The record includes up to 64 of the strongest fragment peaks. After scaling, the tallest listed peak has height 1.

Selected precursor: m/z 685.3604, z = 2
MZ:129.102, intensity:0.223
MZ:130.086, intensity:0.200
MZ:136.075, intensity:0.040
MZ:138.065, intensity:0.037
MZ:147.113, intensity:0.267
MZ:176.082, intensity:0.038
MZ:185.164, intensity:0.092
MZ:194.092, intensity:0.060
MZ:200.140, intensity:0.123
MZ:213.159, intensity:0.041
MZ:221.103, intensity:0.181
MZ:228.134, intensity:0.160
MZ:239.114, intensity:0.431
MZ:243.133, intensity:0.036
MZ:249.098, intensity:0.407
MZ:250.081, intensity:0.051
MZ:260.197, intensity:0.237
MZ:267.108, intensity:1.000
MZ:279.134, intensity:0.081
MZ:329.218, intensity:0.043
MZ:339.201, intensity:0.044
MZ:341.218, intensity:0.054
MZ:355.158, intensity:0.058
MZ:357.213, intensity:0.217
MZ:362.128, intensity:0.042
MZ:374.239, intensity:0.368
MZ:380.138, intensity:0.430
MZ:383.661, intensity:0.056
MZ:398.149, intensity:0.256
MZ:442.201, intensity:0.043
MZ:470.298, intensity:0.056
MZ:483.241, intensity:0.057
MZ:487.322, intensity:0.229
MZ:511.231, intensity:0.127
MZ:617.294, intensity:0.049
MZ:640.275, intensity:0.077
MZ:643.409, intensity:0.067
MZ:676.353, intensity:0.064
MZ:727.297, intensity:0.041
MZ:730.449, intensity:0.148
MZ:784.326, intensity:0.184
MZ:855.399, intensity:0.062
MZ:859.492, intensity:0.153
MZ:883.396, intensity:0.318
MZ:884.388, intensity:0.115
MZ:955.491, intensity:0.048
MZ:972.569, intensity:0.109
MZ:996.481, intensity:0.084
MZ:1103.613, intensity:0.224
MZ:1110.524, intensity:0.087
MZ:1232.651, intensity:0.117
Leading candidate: HEMIESGVINLK [high]
Precursor error: -0.6 ppm
Matched intensity: 89%
Backbone bonds with an ion: 11 of 11
Protein match: ATP synthase F(1) complex catalytic subunit beta, mitochondrial (Atp5f1b, P56480)
Species: Mus musculus
Cleavage: one end was not made by the enzyme
Interpreted peaks:
- b2, 267.108
- a2, 239.114
- b3-18, 380.138
- b2-18, 249.098
- y3, 374.239
- b8, 883.396
- y1, 147.113
- b3, 398.149
- y2, 260.197
- y4, 487.322
- y10, 1103.613
- y1-18, 129.102
- y3-17, 357.213
- y1-17, 130.086
- b7, 784.326
- internal-IN, 228.134
- y8, 859.492
- y7, 730.449
- b4, 511.231
- internal-IN-28, 200.140
- y11, 1232.651
- y9, 972.569
- internal-VI-28, 185.164
- b10, 1110.524
- b9, 996.481
- b5, 640.275
- y6, 643.409
- prec-18(2+), 676.353
- a8, 855.399
- a4, 483.241
- b7-18(2+), 383.661
- y4-17, 470.298
- internal-INL, 341.218
- b8(2+), 442.201
- b6, 727.297
- internal-VI, 213.159
- internal-IE, 243.133

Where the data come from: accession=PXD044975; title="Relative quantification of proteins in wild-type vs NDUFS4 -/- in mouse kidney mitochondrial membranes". Sampled organism(s): Mus musculus. Sample conditions: material: kidney mitochondrial membranes; genotype: Ndufs4 knockout (-/-); health: Leigh syndrome model; time: age 4-5 weeks. Cleaved with trypsin. Spectra from Q Exactive HF, fragmentation method HCD.